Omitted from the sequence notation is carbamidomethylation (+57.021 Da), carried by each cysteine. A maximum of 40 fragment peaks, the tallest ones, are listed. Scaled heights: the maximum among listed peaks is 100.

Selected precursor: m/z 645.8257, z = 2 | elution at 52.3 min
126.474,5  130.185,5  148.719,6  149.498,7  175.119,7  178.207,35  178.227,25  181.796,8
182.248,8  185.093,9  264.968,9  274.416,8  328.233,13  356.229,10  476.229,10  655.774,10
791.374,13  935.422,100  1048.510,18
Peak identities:
175.12 → y1 +R
476.23 → y3 +WD
791.37 → y6 +SLD
935.42 → y8 +GS
1048.51 → y9 +L
356.23 → b2 +K[GG]L
328.23 → a2
Best hit: K[GG]LGSSLDWDR (confidence 0.99)
Modified residues: a diglycine remnant of ubiquitin on K1
Monoisotopic mass: 1289.6364 Da
Mass error: +0.3 ppm
Share of listed intensity explained: 56%
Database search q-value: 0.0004
Source protein: Valine--tRNA ligase (VARS1, P26640)
Residues: 433-442
Observed mass: 1289.637 Da
Residues whose order the peaks leave open: G3-S4, S5-D7, W8-D9

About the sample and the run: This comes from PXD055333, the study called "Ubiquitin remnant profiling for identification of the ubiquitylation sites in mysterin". The sample was obtained from Homo sapiens. Recorded for this sample: strain: HEK293T; material: cells; genotype: mysterin RING finger and RZ finger mutant (H4014N/H4509A) overexpression; extract: K-ε-GG ubiquitin remnant peptide enrichment. Protein cleavage by trypsin. Setup: Orbitrap Fusion Lumos, HCD.